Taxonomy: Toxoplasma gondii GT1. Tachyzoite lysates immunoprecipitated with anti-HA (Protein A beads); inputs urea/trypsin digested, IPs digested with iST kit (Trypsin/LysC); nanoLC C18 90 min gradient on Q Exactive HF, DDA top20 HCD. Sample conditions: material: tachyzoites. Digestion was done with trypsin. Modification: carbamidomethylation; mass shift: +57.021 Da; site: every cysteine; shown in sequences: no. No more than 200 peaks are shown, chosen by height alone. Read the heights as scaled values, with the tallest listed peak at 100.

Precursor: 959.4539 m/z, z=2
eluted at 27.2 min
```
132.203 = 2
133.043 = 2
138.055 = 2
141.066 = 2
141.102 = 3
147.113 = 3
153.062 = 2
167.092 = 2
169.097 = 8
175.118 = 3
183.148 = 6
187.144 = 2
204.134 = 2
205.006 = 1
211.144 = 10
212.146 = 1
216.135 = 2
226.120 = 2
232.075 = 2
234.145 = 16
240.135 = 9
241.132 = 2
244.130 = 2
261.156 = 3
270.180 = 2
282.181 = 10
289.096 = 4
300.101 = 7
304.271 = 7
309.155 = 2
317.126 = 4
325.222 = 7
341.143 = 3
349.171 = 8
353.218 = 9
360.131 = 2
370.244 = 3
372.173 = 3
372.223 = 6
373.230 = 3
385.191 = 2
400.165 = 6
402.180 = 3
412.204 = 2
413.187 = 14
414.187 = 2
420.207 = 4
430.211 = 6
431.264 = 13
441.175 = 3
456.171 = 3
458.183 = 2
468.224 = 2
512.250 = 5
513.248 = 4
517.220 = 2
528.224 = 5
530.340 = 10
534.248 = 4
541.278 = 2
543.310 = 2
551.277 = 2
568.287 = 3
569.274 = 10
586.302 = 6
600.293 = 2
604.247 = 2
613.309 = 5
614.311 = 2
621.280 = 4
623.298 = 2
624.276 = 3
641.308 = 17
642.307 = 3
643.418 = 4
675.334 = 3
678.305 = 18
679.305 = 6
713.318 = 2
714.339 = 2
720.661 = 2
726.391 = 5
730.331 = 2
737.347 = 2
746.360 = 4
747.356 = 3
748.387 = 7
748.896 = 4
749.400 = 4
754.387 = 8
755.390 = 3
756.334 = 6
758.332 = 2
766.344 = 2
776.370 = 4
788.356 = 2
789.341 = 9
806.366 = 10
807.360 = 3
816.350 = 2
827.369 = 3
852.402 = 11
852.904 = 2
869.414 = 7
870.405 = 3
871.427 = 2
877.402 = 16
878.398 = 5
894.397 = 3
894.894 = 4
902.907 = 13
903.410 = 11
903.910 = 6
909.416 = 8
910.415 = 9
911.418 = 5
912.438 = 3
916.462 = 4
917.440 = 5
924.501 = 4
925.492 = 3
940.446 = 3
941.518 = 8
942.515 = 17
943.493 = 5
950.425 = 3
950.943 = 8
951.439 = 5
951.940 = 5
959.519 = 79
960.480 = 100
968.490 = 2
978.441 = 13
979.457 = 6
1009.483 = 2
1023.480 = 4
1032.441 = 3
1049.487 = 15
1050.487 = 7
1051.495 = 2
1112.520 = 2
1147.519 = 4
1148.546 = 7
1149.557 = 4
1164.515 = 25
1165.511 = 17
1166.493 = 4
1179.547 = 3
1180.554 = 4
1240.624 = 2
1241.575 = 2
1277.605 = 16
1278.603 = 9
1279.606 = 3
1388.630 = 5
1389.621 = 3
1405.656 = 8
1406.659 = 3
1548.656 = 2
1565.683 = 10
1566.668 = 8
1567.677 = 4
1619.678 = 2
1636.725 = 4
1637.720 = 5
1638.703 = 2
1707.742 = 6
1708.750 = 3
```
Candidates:
#1 LPAACQIDATAQGSNADSK, probability 99%
Elemental formula: C77H128N24O31S | Error: +1.8 ppm | Cleavages seen: 18 of 18 | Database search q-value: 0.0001 | Protein's organism: Toxoplasma gondii
Matched peaks:
  133.043 Imm-C(cam)
  141.102 int. PA-CO
  147.113 y1
  169.097 int. PA
  183.148 a2
  211.144 b2
  212.146 b2 13C
  216.135 y2-H2O
  226.120 int. ATA-H2O
  232.075 int. AC
  234.145 y2
  240.135 int. PAA
  244.130 int. ATA
  282.181 b3
  289.096 int. CQ
  325.222 a4
  349.171 y3
  353.218 b4
  360.131 int. ACQ
  400.165 int. PAAC
  402.180 int. CQI
  420.207 y4
  517.220 y5-NH3
  528.224 int. PAACQ
  534.248 y5
  613.309 a6
  614.311 a6 13C
  621.280 y6
  623.298 b6-H2O
  624.276 b6-NH3
  641.308 b6
  642.307 b6 13C
  678.305 y7
  679.305 y7 13C
  754.387 b7
  755.390 b7 13C
  788.356 y8-H2O
  789.341 y8-NH3
  806.366 y8
  852.402 b8-NH3
  869.414 b8
  877.402 y9
  878.398 y9 13C
  894.397 y18-NH3++
  894.894 y18-NH3++ 13C
  902.907 y18++
  903.410 y18++ 13C
  903.910 y18++ 13C2
  940.446 b9
  950.943 precursor-NH3++
  951.439 precursor-NH3++ 13C
  951.940 precursor-NH3++ 13C2
  978.441 y10
  1023.480 b10-H2O
  1049.487 y11
  1050.487 y11 13C
  1051.495 y11 13C2
  1164.515 y12
  1165.511 y12 13C
  1277.605 y13
  1278.603 y13 13C
  1279.606 y13 13C2
  1388.630 y14-NH3
  1405.656 y14
  1406.659 y14 13C
  1548.656 y15-NH3
  1565.683 y15
  1619.678 y16-NH3
  1636.725 y16
  1637.720 y16 13C
  1707.742 y17
  1708.750 y17 13C